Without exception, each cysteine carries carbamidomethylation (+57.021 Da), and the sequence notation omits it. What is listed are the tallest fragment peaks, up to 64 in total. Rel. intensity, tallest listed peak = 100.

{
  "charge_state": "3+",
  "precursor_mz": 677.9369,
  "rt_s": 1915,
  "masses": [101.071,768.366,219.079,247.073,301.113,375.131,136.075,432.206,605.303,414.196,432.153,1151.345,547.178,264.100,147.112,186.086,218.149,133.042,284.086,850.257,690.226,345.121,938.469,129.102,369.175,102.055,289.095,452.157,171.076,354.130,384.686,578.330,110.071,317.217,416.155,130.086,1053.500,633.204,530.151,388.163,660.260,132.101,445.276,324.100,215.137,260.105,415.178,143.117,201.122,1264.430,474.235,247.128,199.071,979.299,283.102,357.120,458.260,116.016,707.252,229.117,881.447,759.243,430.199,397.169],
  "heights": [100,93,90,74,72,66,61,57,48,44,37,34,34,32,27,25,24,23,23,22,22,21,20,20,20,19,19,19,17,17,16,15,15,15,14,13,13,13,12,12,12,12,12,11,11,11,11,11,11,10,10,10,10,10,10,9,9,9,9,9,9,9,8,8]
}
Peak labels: 147.112 y1 +K, 218.149 y2 +A, 317.217 y3 +V, 445.276 y4 +Q, 605.303 y5 +C, 768.366 y6 +Y, 384.686 y6 2+, 881.447 y7 +L, 938.469 y8 +G, 1053.500 y9 +D, 416.155 b3 +DYH, 633.204 b5 +GC, 690.226 b6 +G, 850.257 b7 +C, 979.299 b8 +E, 1151.345 b10 +DG, 1264.430 b11 +L, 129.102 y1-H2O, 130.086 y1-NH3, 201.122 y2-NH3, 388.163 a3, 415.178 internal EDGL, 452.157 internal YCQ, 101.071 imm Q, 102.055 imm E, 110.071 imm H, 133.042 imm C(cam), 136.075 imm Y
First choice: DYHGCGCEDGLYCQVAK
Confidence: 99%
Chemical formula: C83H122N24O30S3 | Error: -1.6 ppm | Share of listed intensity explained: 45% | Bond coverage: 13 of 16 | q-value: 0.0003 | Source protein: Uncharacterized protein LOC116296195 (LOC116296195, A0A6P8I5M2) | Protein positions: 71-87 | Precursor neutral mass: 2030.789 Da | Residues the ladder does not order: D1-H3, G4-C5

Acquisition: Sample species: Actinia fragacea. Experimental condition: extract: SDT buffer protein extract, trypsin digest. For digestion, trypsin was used. The instrument was Q Exactive HF.